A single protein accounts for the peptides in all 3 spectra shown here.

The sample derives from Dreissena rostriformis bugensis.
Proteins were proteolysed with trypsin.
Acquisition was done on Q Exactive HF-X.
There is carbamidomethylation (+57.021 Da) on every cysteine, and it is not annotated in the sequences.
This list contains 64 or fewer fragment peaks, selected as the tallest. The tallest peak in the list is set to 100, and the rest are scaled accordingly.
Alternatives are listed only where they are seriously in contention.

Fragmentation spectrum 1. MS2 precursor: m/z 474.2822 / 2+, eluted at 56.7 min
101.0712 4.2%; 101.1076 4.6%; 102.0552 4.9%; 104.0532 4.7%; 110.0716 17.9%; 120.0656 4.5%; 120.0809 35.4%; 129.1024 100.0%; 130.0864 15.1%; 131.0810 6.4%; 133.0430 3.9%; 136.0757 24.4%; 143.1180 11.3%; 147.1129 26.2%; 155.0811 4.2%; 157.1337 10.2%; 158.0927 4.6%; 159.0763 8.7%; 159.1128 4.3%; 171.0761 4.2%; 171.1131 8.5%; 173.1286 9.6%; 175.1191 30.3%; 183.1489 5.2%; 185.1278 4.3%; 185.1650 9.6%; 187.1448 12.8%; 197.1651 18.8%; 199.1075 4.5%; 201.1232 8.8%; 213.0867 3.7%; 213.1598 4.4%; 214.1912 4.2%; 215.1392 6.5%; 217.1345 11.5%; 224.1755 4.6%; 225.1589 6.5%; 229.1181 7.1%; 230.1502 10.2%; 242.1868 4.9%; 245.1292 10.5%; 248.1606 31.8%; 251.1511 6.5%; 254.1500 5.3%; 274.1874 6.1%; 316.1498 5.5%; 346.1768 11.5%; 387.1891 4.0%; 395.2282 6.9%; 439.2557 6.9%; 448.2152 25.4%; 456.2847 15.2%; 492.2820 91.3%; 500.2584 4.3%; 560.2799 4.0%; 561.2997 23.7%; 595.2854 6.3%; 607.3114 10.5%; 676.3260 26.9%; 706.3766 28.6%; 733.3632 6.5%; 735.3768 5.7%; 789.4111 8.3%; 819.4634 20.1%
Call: KIVDPFTK [near certain]
Matched peaks: 147.1129 y1 | 248.1606 y2 | 395.2282 y3 | 492.2820 y4 | 607.3114 y5 | 706.3766 y6 | 819.4634 y7 | 242.1868 b2 | 456.2847 b4 | 129.1024 y1-H2O | 130.0864 y1-NH3 | 230.1502 y2-H2O | 224.1755 b2-H2O | 225.1589 b2-NH3 | 439.2557 b4-NH3 | 101.1076 a1 | 214.1912 a2 | 346.1768 internal-PFT | 120.0809 imm(F)

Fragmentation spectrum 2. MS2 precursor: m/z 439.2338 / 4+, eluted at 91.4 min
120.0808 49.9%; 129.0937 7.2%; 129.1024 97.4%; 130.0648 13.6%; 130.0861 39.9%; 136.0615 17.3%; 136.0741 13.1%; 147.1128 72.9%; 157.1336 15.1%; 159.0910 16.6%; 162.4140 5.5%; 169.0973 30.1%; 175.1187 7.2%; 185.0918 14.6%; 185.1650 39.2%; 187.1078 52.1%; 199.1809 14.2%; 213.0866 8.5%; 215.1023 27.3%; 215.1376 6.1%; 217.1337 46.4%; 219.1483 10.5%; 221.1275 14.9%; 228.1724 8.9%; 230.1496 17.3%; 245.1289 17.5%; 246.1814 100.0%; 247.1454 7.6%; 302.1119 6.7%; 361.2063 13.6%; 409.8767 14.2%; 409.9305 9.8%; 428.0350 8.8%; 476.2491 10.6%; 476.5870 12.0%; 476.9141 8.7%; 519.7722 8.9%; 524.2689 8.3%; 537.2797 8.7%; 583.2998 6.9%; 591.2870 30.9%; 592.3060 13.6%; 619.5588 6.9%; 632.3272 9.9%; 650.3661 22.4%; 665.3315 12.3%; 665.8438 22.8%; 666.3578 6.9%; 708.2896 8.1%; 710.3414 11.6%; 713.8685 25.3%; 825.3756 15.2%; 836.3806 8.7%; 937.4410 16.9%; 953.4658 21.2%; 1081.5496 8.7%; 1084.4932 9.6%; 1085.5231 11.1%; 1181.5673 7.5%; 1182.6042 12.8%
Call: IVDPFTKKDWYDVK [near certain]
Matched peaks: 147.1128 y1 | 246.1814 y2 | 361.2063 y3 | 524.2689 y4 | 710.3414 y5 | 825.3756 y6 | 953.4658 y7 | 1081.5496 y8 | 1182.6042 y9 | 713.8685 y11++ | 476.2491 y11+++ | 129.1024 y1-H2O | 130.0861 y1-NH3 | 583.2998 y9-NH3++ | 185.1650 a2 | 120.0808 imm(F) | 136.0741 imm(Y) | 159.0910 imm(W) | 476.5870 y11+++ isotope

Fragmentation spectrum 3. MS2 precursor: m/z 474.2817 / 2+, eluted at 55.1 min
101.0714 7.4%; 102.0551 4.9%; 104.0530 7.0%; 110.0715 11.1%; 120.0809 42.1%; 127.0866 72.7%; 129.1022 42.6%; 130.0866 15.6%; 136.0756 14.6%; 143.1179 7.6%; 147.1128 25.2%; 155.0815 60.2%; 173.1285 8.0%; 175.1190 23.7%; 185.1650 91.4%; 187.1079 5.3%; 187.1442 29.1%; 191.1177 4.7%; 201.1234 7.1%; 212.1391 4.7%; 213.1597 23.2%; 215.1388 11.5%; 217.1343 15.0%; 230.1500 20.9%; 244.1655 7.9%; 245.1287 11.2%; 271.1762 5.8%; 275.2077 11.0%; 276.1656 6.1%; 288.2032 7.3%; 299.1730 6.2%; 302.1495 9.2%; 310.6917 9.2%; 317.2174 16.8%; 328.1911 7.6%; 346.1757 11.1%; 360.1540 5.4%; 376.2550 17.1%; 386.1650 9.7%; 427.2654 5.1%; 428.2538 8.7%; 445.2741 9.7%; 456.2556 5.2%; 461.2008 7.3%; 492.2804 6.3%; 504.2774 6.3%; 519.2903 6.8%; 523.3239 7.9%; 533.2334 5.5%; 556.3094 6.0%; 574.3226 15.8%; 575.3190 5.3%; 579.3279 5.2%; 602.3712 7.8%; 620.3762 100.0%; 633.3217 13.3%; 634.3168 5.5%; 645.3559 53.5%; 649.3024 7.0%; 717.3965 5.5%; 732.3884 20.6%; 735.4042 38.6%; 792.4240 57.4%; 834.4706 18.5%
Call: IVDPFTKK [near certain]
Matched peaks: 147.1128 y1 | 275.2077 y2 | 376.2550 y3 | 523.3239 y4 | 620.3762 y5 | 310.6917 y5++ | 735.4042 y6 | 834.4706 y7 | 213.1597 b2 | 129.1022 y1-H2O | 130.0866 y1-NH3 | 602.3712 y5-H2O | 717.3965 y6-H2O | 185.1650 a2 | 346.1757 internal-PFT | 360.1540 internal-DPF | 461.2008 internal-DPFT | 120.0809 imm(F)

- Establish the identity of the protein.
  Small ribosomal subunit protein eS1 (DPMN_115966, A0A9D4KNV9, Dreissena polymorpha).

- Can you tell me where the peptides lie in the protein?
  KIVDPFTK (20-27), IVDPFTKK (21-28), IVDPFTKKDWYDVK (21-34).

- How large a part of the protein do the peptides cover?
  Residues covered: 15; residues in the protein: 262; coverage: 6%.